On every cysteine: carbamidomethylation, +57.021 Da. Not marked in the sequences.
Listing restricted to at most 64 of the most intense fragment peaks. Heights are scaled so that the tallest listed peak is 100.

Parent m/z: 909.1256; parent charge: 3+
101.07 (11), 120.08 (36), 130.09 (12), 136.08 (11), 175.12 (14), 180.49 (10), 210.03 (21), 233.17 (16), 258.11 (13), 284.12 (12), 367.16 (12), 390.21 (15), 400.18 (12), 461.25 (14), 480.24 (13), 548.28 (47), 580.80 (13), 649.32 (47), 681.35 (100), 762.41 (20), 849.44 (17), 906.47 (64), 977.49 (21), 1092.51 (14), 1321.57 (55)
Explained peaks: y1 (175.12); y3 (390.21); y4 (461.25); y5 (548.28); y6 (649.32); y7 (762.41); y9 (906.47); y10 (977.49); y11 (1092.51); b4 (400.18); b7 (681.35); b9 (849.44); y10-H2O++ (480.24); int. DPA (284.12); Imm-Q (101.07)
Top candidate: VGQDPALPADTLLLGDGDAGSLTSASQR (highly likely, 90%)
PTMs: none
Calculated mass: 2724.3566 Da
Precursor error: -0.6 ppm
Share of listed intensity explained: 68%
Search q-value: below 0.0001
Source protein: Chromosome transmission fidelity protein 18 homolog (CHTF18, Q8WVB6)
Position in protein: 604-631
Measured neutral mass: 2724.355 Da
Order not shown by the fragments: V1-D4, P5-L7, P8-A9, D10-G17, G20-S21, S26-Q27

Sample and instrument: Taxonomy: Homo sapiens. Sample details: strain: U2OS; material: cells. Proteolysis was carried out with trypsin. Instrument used: Q Exactive.